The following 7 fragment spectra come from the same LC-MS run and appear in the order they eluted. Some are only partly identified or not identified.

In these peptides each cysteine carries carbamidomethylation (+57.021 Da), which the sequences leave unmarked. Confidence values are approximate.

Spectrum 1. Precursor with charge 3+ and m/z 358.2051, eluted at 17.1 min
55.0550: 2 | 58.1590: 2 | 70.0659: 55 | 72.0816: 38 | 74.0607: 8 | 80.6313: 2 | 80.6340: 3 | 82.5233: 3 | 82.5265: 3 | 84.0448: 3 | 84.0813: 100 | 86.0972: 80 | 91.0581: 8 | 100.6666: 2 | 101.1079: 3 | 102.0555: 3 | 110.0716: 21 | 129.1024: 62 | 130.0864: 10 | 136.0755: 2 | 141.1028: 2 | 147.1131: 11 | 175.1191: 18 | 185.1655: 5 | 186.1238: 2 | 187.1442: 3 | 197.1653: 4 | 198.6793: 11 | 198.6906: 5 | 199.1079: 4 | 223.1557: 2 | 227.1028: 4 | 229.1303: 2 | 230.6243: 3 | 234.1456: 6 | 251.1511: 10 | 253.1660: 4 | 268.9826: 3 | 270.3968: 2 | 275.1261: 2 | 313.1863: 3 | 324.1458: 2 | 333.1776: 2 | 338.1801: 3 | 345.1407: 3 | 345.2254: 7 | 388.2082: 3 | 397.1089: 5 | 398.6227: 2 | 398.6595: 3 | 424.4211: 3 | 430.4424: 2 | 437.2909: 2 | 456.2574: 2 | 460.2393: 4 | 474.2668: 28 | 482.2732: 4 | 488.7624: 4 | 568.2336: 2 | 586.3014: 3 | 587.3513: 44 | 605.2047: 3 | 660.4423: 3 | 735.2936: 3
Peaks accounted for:
y1+: 147.11
y1++: 74.06
y2+: 234.15
y4+: 460.24
y4++: 230.62
y1-H2O+: 129.10
y1-NH3+: 130.09
b5-H2O+: 482.27
a1+: 101.11
imm(P): 70.07
imm(E-H2O): 84.04
imm(K-NH3): 84.08
imm(L/I): 86.10
imm(E): 102.06
Leading candidate: KQAATLPESK [70%]

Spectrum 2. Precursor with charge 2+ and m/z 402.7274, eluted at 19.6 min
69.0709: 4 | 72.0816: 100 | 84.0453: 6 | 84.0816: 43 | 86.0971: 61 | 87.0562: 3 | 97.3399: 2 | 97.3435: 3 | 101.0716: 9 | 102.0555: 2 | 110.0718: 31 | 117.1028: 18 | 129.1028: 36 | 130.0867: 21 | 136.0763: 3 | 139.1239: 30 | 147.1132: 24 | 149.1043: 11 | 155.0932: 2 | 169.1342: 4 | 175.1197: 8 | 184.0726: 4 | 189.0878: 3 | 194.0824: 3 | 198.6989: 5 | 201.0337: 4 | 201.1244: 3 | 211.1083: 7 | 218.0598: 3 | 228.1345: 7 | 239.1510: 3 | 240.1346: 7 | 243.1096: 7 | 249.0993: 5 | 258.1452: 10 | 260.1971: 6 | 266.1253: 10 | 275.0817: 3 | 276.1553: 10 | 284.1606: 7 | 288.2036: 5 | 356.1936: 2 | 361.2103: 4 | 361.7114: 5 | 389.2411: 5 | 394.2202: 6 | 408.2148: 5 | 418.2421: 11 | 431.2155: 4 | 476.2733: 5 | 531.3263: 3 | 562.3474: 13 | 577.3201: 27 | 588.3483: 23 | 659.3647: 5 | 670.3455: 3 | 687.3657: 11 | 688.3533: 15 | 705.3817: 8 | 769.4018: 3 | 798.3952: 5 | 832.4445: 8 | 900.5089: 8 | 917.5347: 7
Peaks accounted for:
y1+: 147.11
y2+: 276.16
y3+: 389.24
y4+: 476.27
y5+: 577.32
y6+: 705.38
b2+: 228.13
y1-H2O+: 129.10
y1-NH3+: 130.09
y2-H2O+: 258.15
y6-H2O+: 687.37
y6-NH3+: 688.35
b2-NH3+: 211.11
TS internal: 189.09
SL internal: 201.12
TSLE internal: 431.22
imm(V): 72.08
imm(E-H2O): 84.05
imm(K-NH3): 84.08
imm(L/I): 86.10
imm(Q): 101.07
imm(E): 102.06
Leading candidate: VQTSLEK [99%]
PTMs: none
Bonds covered: 6 of 6
Protein match: Chromosome partition protein Smc (smc, A0A0B7GWL8)
Residues the ladder does not order: none

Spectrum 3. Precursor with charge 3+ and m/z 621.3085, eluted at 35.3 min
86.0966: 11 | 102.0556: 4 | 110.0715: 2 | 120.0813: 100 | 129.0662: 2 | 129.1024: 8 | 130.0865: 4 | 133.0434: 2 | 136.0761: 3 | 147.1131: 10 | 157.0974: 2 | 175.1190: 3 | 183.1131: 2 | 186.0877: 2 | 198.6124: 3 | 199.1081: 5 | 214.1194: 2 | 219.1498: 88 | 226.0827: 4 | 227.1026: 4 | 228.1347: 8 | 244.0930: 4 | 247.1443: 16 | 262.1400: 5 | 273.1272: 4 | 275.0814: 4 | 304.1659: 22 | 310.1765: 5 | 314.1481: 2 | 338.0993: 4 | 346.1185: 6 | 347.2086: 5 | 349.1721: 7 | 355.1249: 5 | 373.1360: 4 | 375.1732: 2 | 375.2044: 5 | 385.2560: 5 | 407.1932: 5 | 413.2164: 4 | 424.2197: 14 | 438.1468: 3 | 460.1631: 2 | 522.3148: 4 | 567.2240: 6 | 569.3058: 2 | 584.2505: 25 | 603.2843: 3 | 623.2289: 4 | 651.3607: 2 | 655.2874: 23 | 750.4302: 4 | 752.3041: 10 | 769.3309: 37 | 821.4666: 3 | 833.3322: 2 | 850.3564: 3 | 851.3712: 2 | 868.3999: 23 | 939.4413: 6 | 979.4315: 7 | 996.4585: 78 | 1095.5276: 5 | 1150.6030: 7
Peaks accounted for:
y1+: 175.12
y3+: 385.26
y4+: 522.31
y5+: 651.36
y6+: 750.43
y7+: 821.47
y11+: 1150.60
b2+: 244.09
b3+: 373.14
b2-H2O+: 226.08
b3-H2O+: 355.12
a1+: 102.06
imm(L/I): 86.10
imm(H): 110.07
Leading candidate: ENEIPEAGNSAVEHPIR [90%]
PTMs: none
Bonds covered: 9 of 16
Residues the ladder does not order: E1-N2, I4-E6, A7-S10, P15-I16
Likely interfering peptide: FVGAVNACNYK (2+, m/z 621.80): y1+ 147.11, b2+ 247.14, b3+ 304.17, y2+ 310.18, b4+ 375.20, y3+ 424.22, y4+ 584.25, y5+ 655.29, y6+ 769.33, y7+ 868.40, y8+ 939.44, y9+ 996.46, y10+ 1095.53

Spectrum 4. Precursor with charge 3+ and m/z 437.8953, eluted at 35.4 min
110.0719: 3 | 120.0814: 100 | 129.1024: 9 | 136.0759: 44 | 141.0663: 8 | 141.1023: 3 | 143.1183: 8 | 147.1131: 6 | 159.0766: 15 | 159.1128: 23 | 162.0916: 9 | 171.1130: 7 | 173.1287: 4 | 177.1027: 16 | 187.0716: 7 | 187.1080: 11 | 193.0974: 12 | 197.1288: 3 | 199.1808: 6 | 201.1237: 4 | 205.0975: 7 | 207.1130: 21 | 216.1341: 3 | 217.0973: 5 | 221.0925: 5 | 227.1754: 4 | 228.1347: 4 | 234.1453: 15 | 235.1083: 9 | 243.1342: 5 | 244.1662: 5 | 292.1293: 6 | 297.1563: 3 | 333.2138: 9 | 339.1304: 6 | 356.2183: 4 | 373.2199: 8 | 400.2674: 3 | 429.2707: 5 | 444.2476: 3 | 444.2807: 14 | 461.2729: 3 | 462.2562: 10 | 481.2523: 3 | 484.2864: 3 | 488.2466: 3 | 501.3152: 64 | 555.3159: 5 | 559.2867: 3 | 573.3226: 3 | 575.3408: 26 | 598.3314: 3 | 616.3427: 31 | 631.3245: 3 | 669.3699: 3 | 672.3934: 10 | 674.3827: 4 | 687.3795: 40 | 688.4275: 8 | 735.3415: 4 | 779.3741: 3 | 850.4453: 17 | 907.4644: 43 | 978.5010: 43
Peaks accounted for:
y1+: 147.11
y2+: 244.17
y3+: 400.27
y4+: 501.32
y5+: 616.34
y6+: 687.38
y7+: 850.45
y8+: 907.46
y9+: 978.50
b2+: 235.11
y1-H2O+: 129.10
y4-NH3+: 484.29
y5-H2O+: 598.33
y6-H2O+: 669.37
b2-H2O+: 217.10
a2+: 207.11
VA-CO internal: 143.12
SV-CO internal: 159.11
VA internal: 171.11
SV internal: 187.11
GY-CO internal: 193.10
GY internal: 221.09
VAG internal: 228.13
AGY internal: 292.13
imm(F): 120.08
imm(Y): 136.08
Leading candidate: FSVAGYADTRPK [99%]
PTMs: none
Bonds covered: 10 of 11
Protein match: MotB (motB, Q56332)
Residues the ladder does not order: F1-S2
Likely interfering peptide: DAIIEVSK (2+, m/z 437.75): b2+ 187.07, y2+ 234.15, y3+ 333.21, y4+ 462.26, y5+ 575.34, y6+ 688.43

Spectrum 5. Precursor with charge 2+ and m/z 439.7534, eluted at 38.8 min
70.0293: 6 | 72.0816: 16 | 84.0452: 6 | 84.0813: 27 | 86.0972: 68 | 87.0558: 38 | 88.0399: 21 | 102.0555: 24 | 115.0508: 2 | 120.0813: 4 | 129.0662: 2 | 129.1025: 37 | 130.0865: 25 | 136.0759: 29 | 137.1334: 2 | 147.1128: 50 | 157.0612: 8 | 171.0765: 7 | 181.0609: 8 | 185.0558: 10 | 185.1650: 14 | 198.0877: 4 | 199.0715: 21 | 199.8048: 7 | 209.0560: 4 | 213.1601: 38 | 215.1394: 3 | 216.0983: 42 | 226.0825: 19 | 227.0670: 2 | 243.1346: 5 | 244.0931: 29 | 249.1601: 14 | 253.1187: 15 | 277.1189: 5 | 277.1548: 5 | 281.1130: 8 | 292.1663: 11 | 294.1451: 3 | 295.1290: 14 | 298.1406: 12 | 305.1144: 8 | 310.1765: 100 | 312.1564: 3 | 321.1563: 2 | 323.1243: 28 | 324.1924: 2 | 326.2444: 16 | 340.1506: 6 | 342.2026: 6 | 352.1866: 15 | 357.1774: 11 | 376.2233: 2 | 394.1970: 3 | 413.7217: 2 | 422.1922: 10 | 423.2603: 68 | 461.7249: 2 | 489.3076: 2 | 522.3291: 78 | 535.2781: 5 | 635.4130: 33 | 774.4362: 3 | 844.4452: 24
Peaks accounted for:
y1+: 147.11
y2+: 310.18
y3+: 423.26
y4+: 522.33
y5+: 635.41
b2+: 244.09
b3+: 357.18
y1-H2O+: 129.10
y1-NH3+: 130.09
y2-H2O+: 292.17
b2-H2O+: 226.08
b2-NH3+: 227.07
b3-NH3+: 340.15
a1+: 87.06
a2+: 216.10
LV-CO internal: 185.17
LV internal: 213.16
EL-CO internal: 215.14
EL internal: 243.13
LY-CO internal: 249.16
LY internal: 277.15
ELV-H2O internal: 324.19
LVL internal: 326.24
ELV internal: 342.20
VLY internal: 376.22
LVLY internal: 489.31
imm(V): 72.08
imm(E-H2O): 84.05
imm(K-NH3): 84.08
imm(L/I): 86.10
imm(E): 102.06
imm(Y): 136.08
Leading candidate: NELVLYK [98%]
PTMs: none
Bonds covered: 5 of 6
Residues the ladder does not order: N1-E2

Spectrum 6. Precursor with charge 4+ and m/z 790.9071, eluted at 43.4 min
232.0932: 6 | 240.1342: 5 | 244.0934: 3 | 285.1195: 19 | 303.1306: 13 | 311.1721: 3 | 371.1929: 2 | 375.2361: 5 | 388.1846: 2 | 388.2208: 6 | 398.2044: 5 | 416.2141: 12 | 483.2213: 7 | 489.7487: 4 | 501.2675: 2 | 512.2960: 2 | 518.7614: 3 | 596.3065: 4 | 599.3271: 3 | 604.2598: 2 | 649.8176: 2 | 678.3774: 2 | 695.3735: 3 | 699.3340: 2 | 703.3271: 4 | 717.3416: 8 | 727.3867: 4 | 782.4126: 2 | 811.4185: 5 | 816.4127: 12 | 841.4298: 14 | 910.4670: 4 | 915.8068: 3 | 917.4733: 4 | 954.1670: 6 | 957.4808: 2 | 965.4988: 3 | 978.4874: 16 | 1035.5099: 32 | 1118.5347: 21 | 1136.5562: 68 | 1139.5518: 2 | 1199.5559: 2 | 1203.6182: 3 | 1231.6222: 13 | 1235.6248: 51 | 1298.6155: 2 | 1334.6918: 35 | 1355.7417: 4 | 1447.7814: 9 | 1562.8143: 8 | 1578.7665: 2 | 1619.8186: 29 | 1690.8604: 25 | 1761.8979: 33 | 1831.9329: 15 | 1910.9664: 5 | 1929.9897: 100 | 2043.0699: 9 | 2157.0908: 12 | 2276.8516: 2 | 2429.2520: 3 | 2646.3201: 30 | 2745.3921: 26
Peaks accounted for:
y3+: 375.24
y4+: 512.30
y5+: 599.33
y6+: 727.39
y7+: 841.43
y8+: 978.49
y8++: 489.75
y9+: 1035.51
y10+: 1136.56
y11+: 1235.62
y12+: 1334.69
y13+: 1447.78
y14+: 1562.81
y15+: 1619.82
y16+: 1690.86
y17+: 1761.90
y19+: 1929.99
y19++: 965.50
y20+: 2043.07
y26+: 2646.32
y27+: 2745.39
y27+++: 915.81
b3+: 232.09
b4+: 303.13
b5+: 416.21
b12+: 1118.53
b13+: 1231.62
b4-H2O+: 285.12
b5-H2O+: 398.20
a5+: 388.22
a13+: 1203.62
PAA internal: 240.13
AGD internal: 244.09
PAAA internal: 311.17
DSGK internal: 388.18
PAAAGD internal: 483.22
Leading candidate: SGSAIVTDSGKDLPAAAGDIVVTGHNQSHSIR [99%]
PTMs: none
Bonds covered: 21 of 31
Protein match: Cupin domain protein (FUT82_04570, A0A0B7GUV0)
Residues the ladder does not order: S1-S3, T7-D12, P14-A15, S30-R32

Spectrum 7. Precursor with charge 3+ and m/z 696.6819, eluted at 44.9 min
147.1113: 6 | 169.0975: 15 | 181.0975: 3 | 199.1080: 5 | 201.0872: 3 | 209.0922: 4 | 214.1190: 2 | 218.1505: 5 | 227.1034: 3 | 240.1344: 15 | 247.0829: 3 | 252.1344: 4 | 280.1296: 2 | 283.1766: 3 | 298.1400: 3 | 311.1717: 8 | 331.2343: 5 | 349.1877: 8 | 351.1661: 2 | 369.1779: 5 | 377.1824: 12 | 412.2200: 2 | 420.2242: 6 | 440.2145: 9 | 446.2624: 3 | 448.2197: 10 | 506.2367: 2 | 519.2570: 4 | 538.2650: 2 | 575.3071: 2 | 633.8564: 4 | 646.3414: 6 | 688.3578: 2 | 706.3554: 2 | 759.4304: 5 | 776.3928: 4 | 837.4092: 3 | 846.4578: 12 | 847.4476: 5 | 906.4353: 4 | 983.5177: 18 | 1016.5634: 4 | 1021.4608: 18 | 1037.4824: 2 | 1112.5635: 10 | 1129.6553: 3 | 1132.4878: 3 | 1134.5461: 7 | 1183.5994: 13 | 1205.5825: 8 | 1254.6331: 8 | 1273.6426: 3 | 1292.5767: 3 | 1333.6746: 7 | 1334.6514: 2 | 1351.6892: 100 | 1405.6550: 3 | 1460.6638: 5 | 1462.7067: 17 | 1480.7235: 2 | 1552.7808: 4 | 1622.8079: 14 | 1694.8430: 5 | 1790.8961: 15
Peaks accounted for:
y1+: 147.11
y2+: 218.15
y3+: 331.23
y4+: 446.26
y5+: 575.31
y6+: 646.34
y7+: 759.43
y8+: 846.46
y9+: 983.52
y10+: 1112.56
y11+: 1183.60
y12+: 1254.63
y13+: 1351.69
y14+: 1480.72
y15++: 776.39
y16+: 1622.81
y18+: 1790.90
b2+: 227.10
b3+: 298.14
y13-H2O+: 1333.67
y13-NH3+: 1334.65
b2-H2O+: 209.09
b3-H2O+: 280.13
b4-H2O+: 377.18
b5-H2O+: 448.22
b6-H2O+: 519.26
a2+: 199.11
PA internal: 169.10
AE internal: 201.09
AAA internal: 214.12
APA internal: 240.13
APAA internal: 311.17
AAEP internal: 369.18
PAAAE internal: 440.21
PAAEH internal: 506.24
Leading candidate: EPAPAAAEPAAEHSLAEDLAK [99%]
PTMs: none
Bonds covered: 18 of 20
Protein match: DUF1858 domain-containing protein (FUT82_08660, A0A0B7GPE6)
Residues the ladder does not order: E1-P2, P4-A5

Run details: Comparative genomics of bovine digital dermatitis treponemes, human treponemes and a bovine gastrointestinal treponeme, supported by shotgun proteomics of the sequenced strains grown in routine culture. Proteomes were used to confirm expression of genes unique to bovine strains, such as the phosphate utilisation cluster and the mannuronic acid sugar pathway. Sample conditions: organism: Treponema phagedenis; material: cell pellet. Proteolysis was carried out with trypsin. MS/MS acquired on Q Exactive.